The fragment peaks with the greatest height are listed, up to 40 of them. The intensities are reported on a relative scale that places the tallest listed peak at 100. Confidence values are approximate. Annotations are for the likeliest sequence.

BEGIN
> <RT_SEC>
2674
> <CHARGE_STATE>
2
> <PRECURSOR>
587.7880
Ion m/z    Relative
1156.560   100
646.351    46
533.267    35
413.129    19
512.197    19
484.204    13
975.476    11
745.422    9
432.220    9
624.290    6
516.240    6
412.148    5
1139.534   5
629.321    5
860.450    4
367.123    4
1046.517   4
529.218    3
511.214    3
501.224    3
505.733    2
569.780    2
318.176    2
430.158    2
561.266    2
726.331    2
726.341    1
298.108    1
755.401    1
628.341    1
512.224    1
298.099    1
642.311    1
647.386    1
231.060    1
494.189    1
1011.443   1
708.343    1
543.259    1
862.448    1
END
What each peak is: 231.060 (internal DD); 298.099 (b3-NH3); 318.176 (y3); 412.148 (b4-H2O); 413.129 (b4-NH3); 430.158 (b4); 432.220 (y4); 511.214 (b5-H2O); 512.197 (b5-NH3); 516.240 (y5-NH3); 533.267 (y5); 628.341 (y6-H2O); 629.321 (y6-NH3); 642.311 (b6); 646.351 (y6); 726.331 (b7-NH3); 745.422 (y7); 860.450 (y8); 975.476 (y9); 1011.443 (b10-NH3); 1046.517 (y10)
Best hit: QADDVITNNGK, secure, 99%
Modifications: none
Chemical formula: C47H79N15O20
Calculated monoisotopic mass: 1173.5626 Da
Intensity explained: 55%
Bond coverage: 8 of 10
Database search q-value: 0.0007
From protein: TonB-linked outer membrane protein, SusC/RagA family (SAMN05444388_102376, A0A1M5J463)
Location: 861-871
Measured neutral mass: 1173.561 Da
Cleavage: one end was not made by the enzyme
Order not fixed by the main ion series: N9-K11

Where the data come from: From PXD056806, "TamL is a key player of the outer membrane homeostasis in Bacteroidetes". The material is from Flavobacterium johnsoniae. Sample conditions: medium: CYE medium. Proteins were proteolysed with trypsin. Acquired on timsTOF Pro.